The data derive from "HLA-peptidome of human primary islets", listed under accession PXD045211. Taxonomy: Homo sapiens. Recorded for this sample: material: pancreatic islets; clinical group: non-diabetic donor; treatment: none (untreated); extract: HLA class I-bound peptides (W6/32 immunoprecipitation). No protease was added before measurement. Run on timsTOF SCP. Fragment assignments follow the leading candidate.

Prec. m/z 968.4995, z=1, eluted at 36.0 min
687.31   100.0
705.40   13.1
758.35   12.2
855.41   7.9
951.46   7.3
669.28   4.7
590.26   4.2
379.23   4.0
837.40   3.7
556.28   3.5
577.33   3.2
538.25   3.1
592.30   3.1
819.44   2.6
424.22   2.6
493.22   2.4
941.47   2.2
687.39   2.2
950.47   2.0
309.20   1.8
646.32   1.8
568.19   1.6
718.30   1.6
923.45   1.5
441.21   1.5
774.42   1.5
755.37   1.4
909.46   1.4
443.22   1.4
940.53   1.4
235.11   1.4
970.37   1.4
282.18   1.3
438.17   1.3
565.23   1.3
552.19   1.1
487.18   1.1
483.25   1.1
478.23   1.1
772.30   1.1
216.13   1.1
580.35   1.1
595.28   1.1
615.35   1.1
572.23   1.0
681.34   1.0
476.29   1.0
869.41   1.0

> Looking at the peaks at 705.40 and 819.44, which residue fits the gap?
Gap of 114.04 observed, consistent with residue mass 114.04 for asparagine (N).

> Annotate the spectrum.
687.31 [y6], 705.40 [b7], 758.35 [y7], 855.41 [y8], 951.46 [prec-NH3], 590.26 [y5], 379.23 [b4], 837.40 [y8-H2O], 577.33 [b6], 592.30 [int(PAPPTQ)], 819.44 [b8], 424.22 [int(PPTQ)], 687.39 [b7-H2O], 950.47 [prec-H2O], 441.21 [int(PTQN)], 282.18 [b3], 476.29 [b5]

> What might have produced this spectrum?
LPAPPTQNM
Match probability: 0.99

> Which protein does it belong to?
Calcium-responsive transactivator (SS18L1, O75177), residues 75 to 83; it is shared, with other genes numbering 1.

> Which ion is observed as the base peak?
m/z 687.31 is y6: the last 6 residues (PPTQNM), charge 1+.

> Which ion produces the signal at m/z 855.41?
Peak m/z 855.41 -> y8: the last 8 residues (PAPPTQNM), charge 1+.